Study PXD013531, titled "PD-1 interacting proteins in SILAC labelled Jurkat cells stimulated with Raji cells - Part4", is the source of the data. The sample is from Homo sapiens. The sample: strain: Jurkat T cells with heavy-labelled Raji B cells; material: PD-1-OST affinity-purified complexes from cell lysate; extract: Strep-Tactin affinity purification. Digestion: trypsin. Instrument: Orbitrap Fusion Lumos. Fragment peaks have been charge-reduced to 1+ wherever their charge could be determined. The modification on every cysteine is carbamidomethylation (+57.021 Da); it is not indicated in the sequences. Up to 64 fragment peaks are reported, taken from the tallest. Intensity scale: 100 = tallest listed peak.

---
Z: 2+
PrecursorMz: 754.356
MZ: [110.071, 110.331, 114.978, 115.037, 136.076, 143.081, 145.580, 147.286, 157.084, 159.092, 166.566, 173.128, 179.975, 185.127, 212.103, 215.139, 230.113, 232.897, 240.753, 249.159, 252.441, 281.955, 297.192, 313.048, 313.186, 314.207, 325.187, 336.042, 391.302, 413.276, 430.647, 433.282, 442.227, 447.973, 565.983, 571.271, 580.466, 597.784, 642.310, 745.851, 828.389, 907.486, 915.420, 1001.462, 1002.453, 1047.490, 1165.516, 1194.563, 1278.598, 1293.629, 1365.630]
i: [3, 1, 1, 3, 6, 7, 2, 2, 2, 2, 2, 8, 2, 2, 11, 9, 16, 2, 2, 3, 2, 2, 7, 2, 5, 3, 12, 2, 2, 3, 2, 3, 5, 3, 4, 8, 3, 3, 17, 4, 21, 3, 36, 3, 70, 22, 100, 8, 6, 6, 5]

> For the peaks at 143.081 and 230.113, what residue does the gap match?
The observed gap, 87.032, agrees with the residue mass of serine (S), 87.032.

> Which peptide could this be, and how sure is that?
AASIYSSWAEEQR[Label:13C(6)15N(4)] - very high

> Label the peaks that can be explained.
imm Y 136.076, b2 143.081, imm W 159.092, y1 185.127, b3-H2O 212.103, b3 230.113, y2 313.186, b4-H2O 325.187, y3 442.227, y4 571.271, y5 642.310, y6 828.389, y7 915.420, y8 1002.453, y9 1165.516, y10 1278.598, y11 1365.630

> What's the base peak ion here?
m/z 1165.516 represents y9, namely the last 9 residues (YSSWAEEQR), charge 1+.

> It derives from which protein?
Golgi-specific brefeldin A-resistance guanine nucleotide exchange factor 1 (GBF1, Q92538), residues 1510 to 1522.

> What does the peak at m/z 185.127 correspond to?
What appears at m/z 185.127 is y1, namely the last residue (R), charge 1+.